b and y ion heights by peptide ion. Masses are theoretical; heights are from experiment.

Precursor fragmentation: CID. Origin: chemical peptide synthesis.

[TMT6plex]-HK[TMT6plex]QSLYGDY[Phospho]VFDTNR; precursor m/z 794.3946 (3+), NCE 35
289.162/30 y(2)
362.747/60 b(2)(2+)
367.229/50 b(1)
376.190/150 y(6)(2+)
390.210/390 y(3)
426.776/130 b(3)(2+)
470.292/210 b(4)(2+)
497.705/10 y(7)(2+)
505.237/80 y(4)
526.834/350 b(5)(2+)
583.729/10 y(9)(2+)
608.366/550 b(6)(2+)
636.877/150 b(7)(2+)
652.305/120 y(5)
665.261/20 y(10)(2+)
694.390/520 b(8)(2+)
721.803/70 y(11)(2+)
724.487/80 b(2)
751.373/140 y(6)
765.319/110 y(12)(2+)
815.905/180 b(9)(2+)
829.348/40 y(13)(2+)
852.546/30 b(3)
865.439/110 b(10)(2+)
938.974/90 b(11)(2+)
939.578/150 b(4)
994.403/300 y(7)
996.487/1000 b(12)(2+)
1007.977/160 y(14)(2+)
1047.011/50 b(13)(2+)
1052.662/50 b(5)
1104.032/210 b(14)(2+)
1109.430/50 y(8)
1166.451/220 y(9)
1215.725/20 b(6)
1272.746/10 b(7)
1329.515/110 y(10)
1442.599/40 y(11)
1529.631/30 y(12)

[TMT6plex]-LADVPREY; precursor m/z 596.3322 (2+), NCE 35
343.254/50 b(1)
414.291/40 b(2)
425.209/10 y(7)(2+)
441.274/130 b(6)(2+)
467.225/10 y(3)
505.795/130 b(7)(2+)
529.318/1000 b(3)
564.278/80 y(4)
628.387/150 b(4)
663.346/780 y(5)
778.373/30 y(6)
849.410/60 y(7)

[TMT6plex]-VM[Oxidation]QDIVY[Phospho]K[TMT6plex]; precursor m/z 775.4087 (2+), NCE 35
329.239/230 b(1)
376.276/130 y(1)
476.274/80 b(2)
604.333/80 b(3)
611.293/10 y(7)(2+)
619.305/280 y(2)
718.374/340 y(3)
719.360/560 b(4)
831.458/1000 y(4)
832.444/210 b(5)
931.512/160 b(6)
946.485/210 y(5)
1174.542/80 b(7)
1221.579/160 y(7)

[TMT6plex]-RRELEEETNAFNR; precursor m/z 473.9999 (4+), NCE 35
175.119/12 y(1)
218.619/62 y(3)(2+)
254.137/62 y(4)(2+)
271.690/25 b(2)(2+)
289.162/296 y(2)
305.185/49 b(5)(3+)
311.159/62 y(5)(2+)
348.200/136 b(6)(3+)
361.683/37 y(6)(2+)
391.214/333 b(7)(3+)
424.896/605 b(8)(3+)
436.230/691 y(3)
457.274/556 b(5)(2+)
462.911/1000 b(9)(3+)
486.590/506 b(10)(3+)
507.267/383 y(4)
521.796/62 b(6)(2+)
535.612/25 b(11)(3+)
542.372/25 b(2)
573.627/12 b(12)(3+)
586.317/185 b(7)(2+)
621.310/148 y(5)
636.841/222 b(8)(2+)
693.862/358 b(9)(2+)
722.358/25 y(6)
729.381/185 b(10)(2+)

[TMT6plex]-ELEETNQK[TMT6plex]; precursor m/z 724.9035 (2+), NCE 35
359.213/734 b(1)
360.216/64 y(4)(2+)
376.276/394 y(1)
472.297/532 b(2)
504.334/181 y(2)
545.801/32 y(7)(2+)
601.339/1000 b(3)
618.377/394 y(3)
719.425/553 y(4)
730.382/213 b(4)
831.430/340 b(5)
848.468/830 y(5)
945.473/181 b(6)
977.510/606 y(6)
1073.531/309 b(7)
1090.594/798 y(7)

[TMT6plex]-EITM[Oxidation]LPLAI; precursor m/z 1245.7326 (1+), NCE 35
359.213/30 b(1)
413.276/10 y(4)
472.297/80 b(2)
573.345/150 b(3)
720.380/340 b(4)
774.443/10 y(7)
833.464/1000 b(5)
930.517/40 b(6)
1043.601/320 b(7)
1114.638/830 b(8)

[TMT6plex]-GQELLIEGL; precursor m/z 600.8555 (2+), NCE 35
189.123/41 y(2)
318.166/347 y(3)
431.250/286 y(4)
544.293/265 b(3)
657.377/184 b(4)
770.461/674 b(5)
883.545/1000 b(6)
1012.588/163 b(7)
1069.609/102 b(8)

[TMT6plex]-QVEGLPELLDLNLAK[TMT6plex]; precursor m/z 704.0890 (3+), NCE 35
376.276/561 y(1)
447.313/1000 y(2)
457.297/37 b(2)
560.397/159 y(3)
586.340/37 b(3)
629.384/24 y(9)(2+)
643.361/12 b(4)
674.440/293 y(4)
677.911/61 y(10)(2+)
756.445/329 b(5)
787.524/37 y(5)
902.551/61 y(6)
982.541/61 b(7)
1095.625/37 b(8)
1208.709/49 b(9)
1323.736/37 b(10)